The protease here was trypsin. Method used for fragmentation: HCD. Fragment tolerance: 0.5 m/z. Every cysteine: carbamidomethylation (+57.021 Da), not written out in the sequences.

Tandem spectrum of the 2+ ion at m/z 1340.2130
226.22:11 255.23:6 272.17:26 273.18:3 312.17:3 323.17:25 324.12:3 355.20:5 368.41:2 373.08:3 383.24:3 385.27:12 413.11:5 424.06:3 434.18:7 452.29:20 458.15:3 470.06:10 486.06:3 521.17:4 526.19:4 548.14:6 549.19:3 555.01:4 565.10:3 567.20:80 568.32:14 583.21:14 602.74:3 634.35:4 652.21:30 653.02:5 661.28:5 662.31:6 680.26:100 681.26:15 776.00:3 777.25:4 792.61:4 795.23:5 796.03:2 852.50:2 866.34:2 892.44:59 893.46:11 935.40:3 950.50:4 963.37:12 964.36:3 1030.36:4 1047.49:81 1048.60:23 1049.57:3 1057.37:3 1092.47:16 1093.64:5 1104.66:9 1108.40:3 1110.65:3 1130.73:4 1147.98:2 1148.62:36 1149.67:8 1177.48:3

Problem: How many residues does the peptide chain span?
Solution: Residue count: 24.

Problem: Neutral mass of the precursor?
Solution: By the relation M = (m/z − 1.00728) × 2, M is 2678.411 Da.

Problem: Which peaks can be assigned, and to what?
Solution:
272.17: y2
323.17: b3
385.27: y3
434.18: b4-H2O
452.29: b4
548.14: y4
567.20: b5
568.32: b5 M+1
661.28: y5
662.31: b6-H2O
680.26: b6
681.26: b6 M+1
777.25: b7
892.44: b8
893.46: y7
950.50: y8
963.37: b9
964.36: b9 M+1
1047.49: y9
1048.60: y9 M+1
1092.47: b10
1093.64: b10 M+1
1148.62: y10
1149.67: y10 M+1
1177.48: a11

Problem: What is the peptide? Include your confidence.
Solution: PPKEDLPDAEIVNLTPGTMLYLPR - 0.99

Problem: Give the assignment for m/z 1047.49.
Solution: m/z 1047.49, ion y9, the last 9 residues (PGTMLYLPR), charge 1+.

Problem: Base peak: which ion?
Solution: The identity of the m/z 680.26 peak is b6: the first 6 residues (PPKEDL), charge 1+.